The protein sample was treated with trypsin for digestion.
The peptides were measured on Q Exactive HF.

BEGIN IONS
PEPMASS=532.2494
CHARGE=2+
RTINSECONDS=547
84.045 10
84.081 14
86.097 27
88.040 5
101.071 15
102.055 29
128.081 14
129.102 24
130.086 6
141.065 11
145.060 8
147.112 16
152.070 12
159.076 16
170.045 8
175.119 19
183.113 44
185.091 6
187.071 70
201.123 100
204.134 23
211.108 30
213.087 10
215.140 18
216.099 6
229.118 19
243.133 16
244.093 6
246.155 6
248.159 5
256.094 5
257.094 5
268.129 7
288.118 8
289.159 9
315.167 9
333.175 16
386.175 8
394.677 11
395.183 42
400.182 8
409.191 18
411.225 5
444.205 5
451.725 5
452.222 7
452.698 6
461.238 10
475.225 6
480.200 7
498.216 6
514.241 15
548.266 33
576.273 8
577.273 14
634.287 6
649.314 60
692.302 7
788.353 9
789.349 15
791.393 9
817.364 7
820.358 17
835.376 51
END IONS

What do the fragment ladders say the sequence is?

Taking the precursor at m/z 532.2494 with its charge of 2+, we get a neutral mass of 1062.484 Da.

y series read C-terminus first; origin at water plus a proton (19.018):
y1 147.112: +128.094 = K
y2 204.134: +57.022 = G
y3 333.175: +129.041 = E
y4 461.238: +128.063 = Q
y5 548.266: +87.028 = S
y6 649.314: +101.048 = T
y(n) 835.376: +186.062 = tentatively W, or A + D, or E + G, order unknown
Last y ion to whole peptide (MH+): 228.12 = tentatively D + L/I, or E + V, order unknown

These steps get as far as {228.12}{186.062}TSQEGK, leaving the gaps open.

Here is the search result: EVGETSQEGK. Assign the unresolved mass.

EV weighs 228.111, for the gap of 228.12.
GE weighs 186.064, for the gap of 186.062.
Its calculated mass is 1062.483 Da, and the precursor gives 1062.484.

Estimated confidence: confident, 99%
Marked peaks: 84.045 immonium E-H2O, 84.081 immonium K-NH3, 101.071 immonium Q, 102.055 a1, 129.102 y1-H2O, 130.086 y1-NH3, 147.112 y1, 187.071 GE internal, 201.123 a2, 204.134 y2, 211.108 b2-H2O, 216.099 SQ internal, 229.118 b2, 268.129 b3-H2O, 288.118 GET internal, 315.167 y3-H2O, 333.175 y3, 409.191 y8-H2O 2+, 444.205 y4-NH3, 461.238 y4, 498.216 b5-H2O, 548.266 y5, 649.314 y6, 817.364 y8-H2O, 835.376 y8
Probable co-eluting peptide: ASDPDTGEGGR (2+), giving 159.076 b2, 175.119 y1, 289.159 y3, 475.225 y5, 576.273 y6, 788.353 y8